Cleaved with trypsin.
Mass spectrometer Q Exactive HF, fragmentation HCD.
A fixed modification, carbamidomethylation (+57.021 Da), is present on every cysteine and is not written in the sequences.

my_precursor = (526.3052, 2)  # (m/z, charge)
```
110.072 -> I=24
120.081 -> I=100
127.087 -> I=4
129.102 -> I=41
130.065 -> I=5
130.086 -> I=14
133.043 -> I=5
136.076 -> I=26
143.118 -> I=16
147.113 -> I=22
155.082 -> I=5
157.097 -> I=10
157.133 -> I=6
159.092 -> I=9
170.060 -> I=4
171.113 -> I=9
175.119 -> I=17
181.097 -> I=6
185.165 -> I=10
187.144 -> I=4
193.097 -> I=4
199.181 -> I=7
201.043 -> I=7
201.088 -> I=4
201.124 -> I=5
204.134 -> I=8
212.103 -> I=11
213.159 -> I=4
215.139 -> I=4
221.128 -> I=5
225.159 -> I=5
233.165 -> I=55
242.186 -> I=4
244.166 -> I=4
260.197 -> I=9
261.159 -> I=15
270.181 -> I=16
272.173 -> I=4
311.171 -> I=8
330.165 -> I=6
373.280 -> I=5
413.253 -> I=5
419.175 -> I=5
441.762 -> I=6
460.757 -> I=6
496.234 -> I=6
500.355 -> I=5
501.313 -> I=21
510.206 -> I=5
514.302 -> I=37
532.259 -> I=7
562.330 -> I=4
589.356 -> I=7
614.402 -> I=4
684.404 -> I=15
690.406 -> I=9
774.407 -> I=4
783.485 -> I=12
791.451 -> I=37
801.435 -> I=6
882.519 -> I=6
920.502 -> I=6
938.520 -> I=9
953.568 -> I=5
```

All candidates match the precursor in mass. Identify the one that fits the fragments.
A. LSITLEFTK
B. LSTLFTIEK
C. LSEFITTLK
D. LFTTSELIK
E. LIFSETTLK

Choice D (LFTTSELIK). Matches among the b and y ions: 3 for A, 4 for B, 5 for C, 8 for D and 3 for E.

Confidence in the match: almost certain, 99%
Fragment ions:
* 147.11 = y1
* 260.20 = y2
* 373.28 = y3
* 589.36 = y5
* 690.41 = y6
* 791.45 = y7
* 938.52 = y8
* 261.16 = b2
* 129.10 = y1-H2O
* 130.09 = y1-NH3
* 242.19 = y2-H2O
* 920.50 = y8-H2O
* 460.76 = y8-H2O++
* 774.41 = b7-H2O
* 233.17 = a2
* 330.17 = internal SEL
* 419.18 = internal TTSE
* 120.08 = immonium F